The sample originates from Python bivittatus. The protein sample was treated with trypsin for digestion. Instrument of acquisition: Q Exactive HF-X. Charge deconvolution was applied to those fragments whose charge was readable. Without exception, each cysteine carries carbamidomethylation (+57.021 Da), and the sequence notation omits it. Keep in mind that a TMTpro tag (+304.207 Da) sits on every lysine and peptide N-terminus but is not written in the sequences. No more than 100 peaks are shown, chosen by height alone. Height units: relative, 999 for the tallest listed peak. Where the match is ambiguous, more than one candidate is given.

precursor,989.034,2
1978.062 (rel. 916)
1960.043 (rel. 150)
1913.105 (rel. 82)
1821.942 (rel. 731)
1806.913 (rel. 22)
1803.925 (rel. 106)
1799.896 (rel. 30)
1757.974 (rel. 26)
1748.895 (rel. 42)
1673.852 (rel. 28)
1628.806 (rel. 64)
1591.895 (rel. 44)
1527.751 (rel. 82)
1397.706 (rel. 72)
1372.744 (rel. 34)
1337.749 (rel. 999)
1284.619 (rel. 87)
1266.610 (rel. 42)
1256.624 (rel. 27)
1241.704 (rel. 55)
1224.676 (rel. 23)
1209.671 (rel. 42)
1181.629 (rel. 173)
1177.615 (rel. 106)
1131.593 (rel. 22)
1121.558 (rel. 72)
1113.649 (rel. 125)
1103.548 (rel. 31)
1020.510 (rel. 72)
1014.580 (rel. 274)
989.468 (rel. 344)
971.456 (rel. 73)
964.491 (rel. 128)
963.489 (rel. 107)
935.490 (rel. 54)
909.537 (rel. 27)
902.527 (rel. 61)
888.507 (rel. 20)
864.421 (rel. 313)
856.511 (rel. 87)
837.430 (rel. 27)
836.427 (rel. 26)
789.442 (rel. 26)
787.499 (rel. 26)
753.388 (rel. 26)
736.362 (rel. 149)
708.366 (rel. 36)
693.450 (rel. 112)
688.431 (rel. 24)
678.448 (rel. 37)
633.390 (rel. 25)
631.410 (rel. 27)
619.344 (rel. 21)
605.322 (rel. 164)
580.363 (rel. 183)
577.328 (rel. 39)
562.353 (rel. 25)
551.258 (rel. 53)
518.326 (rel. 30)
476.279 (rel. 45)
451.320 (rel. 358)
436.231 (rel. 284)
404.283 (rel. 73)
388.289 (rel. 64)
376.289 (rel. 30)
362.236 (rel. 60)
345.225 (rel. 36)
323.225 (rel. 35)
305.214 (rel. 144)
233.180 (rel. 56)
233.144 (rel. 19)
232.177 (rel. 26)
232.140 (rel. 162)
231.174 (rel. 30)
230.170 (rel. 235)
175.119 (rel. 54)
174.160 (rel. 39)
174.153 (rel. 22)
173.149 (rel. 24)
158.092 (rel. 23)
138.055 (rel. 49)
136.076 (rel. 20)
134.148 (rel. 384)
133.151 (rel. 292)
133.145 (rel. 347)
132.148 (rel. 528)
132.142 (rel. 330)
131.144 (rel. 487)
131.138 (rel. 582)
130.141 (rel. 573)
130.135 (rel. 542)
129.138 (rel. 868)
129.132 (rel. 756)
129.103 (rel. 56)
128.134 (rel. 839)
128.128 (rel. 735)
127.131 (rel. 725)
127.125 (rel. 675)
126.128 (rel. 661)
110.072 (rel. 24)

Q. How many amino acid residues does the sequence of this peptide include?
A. 12 residues.

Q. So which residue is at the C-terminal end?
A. It is lysine (K).

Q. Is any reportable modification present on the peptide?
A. None to report.

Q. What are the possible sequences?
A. GNEMQVGTYIEK (very high, 99%)

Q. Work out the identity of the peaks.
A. reporter = 126.128 | reporter = 127.125 | reporter = 127.131 | reporter = 128.128 | reporter = 128.134 | reporter = 129.132 | reporter = 129.138 | reporter = 130.135 | reporter = 130.141 | reporter = 131.138 | reporter = 131.144 | reporter = 132.142 | reporter = 132.148 | reporter = 133.145 | reporter = 133.151 | reporter = 134.148 | immonium Y = 136.076 | cleaved tag = 305.214 | b1 = 362.236 | y1 = 451.320 | b2 = 476.279 | y2-H2O = 562.353 | a3 = 577.328 | y2 = 580.363 | b3 = 605.322 | y3 = 693.450 | a4 = 708.366 | b4 = 736.362 | a5 = 836.427 | a5 isotope = 837.430 | y4 = 856.511 | b5 = 864.421 | a6 = 935.490 | b6 = 963.489 | b6 isotope = 964.491 | y6 = 1014.580 | b7 = 1020.510 | b8-H2O = 1103.548 | y7 = 1113.649 | b8 = 1121.558 | y8-NH3 = 1224.676 | y8 = 1241.704 | a9 = 1256.624 | b9-H2O = 1266.610 | b9 = 1284.619 | y9 = 1372.744 | b10 = 1397.706

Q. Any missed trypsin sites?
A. No, none.

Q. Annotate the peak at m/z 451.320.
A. What appears at m/z 451.320 is y1, namely the last residue (K), charge 1+.

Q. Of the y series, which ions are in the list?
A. y1, y2, y3, y4, y6, y7, y8 and y9.

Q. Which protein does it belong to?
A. NADH-ubiquinone oxidoreductase 75 kDa subunit, mitochondrial (NDUFS1, A0A9F2R522), residues 144 to 155.